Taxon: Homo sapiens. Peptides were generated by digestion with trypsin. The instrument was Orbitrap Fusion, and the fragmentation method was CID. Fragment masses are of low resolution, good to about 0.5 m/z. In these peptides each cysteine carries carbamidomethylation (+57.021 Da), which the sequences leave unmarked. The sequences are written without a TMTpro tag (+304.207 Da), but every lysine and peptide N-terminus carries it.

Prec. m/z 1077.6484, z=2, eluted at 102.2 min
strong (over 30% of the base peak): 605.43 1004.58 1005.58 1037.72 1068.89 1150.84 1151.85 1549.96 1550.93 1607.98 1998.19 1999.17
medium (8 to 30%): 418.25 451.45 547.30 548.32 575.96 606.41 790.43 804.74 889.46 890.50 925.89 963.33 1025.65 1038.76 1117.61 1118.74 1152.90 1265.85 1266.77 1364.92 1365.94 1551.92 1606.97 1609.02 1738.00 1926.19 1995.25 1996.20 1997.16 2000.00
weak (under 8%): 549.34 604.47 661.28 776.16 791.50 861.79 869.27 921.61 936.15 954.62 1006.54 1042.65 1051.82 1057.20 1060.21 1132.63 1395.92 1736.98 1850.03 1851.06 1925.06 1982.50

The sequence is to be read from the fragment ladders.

The precursor m/z of 1077.6484 at charge 2+ translates to a neutral mass of 2153.282 Da.

y series, read from the C-terminus, starting from water plus a proton (19.018):
y1 451.45: +432.43 = K(+304.21)
y2 548.32: +96.87 = P
y3 605.43: +57.11 = G
y4 1037.72: +432.29 = K(+304.21)
y5 1150.84: +113.12 = L/I
y6 1265.85: +115.01 = D
y7 1364.92: +99.07 = V
y? 1550.93: +186.01 = a gap, perhaps W, or A + D, or E + G, or S + V
y? 1607.98: +57.05 = G
y? 1736.98: +129.00 = E
Step from the final y ion to the whole peptide (MH+): 417.31 = L/I with the terminal +304.21

b series, read from the N-terminus, beginning at a proton (1.007):
b1 418.25: +417.24 = L/I with the terminal +304.21
b2 547.30: +129.05 = E
b3 604.47: +57.17 = G
b4 661.28: +56.81 = G
b5 790.43: +129.15 = E
b6 889.46: +99.03 = V
b7 1004.58: +115.12 = D
b8 1117.61: +113.03 = L/I
b9 1549.96: +432.35 = K(+304.21)
b10 1606.97: +57.01 = G
Gap from the last b ion to MH+ - H2O: 529.31 = a gap, perhaps K(+304.21) + P

With a calculated mass of 2153.288 Da, LEGGEVDLKGPK is the matched peptide. The mass differences alone cannot distinguish L from I.

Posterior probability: 0.99
Fragment assignments: b7 (1004.58), y5 (1150.84), b7 isotope (1005.58), y5 isotope (1151.85), y3 (605.43), b9 (1549.96), p-H2O 2+ (1068.89), y9 (1550.93), y10 (1607.98), y4 (1037.72), y2 (548.32), b5 (790.43), y10 isotope (1609.02), y6 (1265.85), b8 (1117.61), b6 (889.46), b2 (547.30), y4 isotope (1038.76), b10 (1606.97), y7 (1364.92), y1 (451.45), y9 isotope (1551.92), b1 (418.25), y7 isotope (1365.94), y10 2+ (804.74), b6 isotope (890.50), y6 isotope (1266.77), y3 isotope (606.41), b8 isotope (1118.74), y11 2+ (869.27), b3 (604.47), y9 2+ (776.16), b5 isotope (791.50), y11 (1736.98), b4 (661.28), y2 isotope (549.34)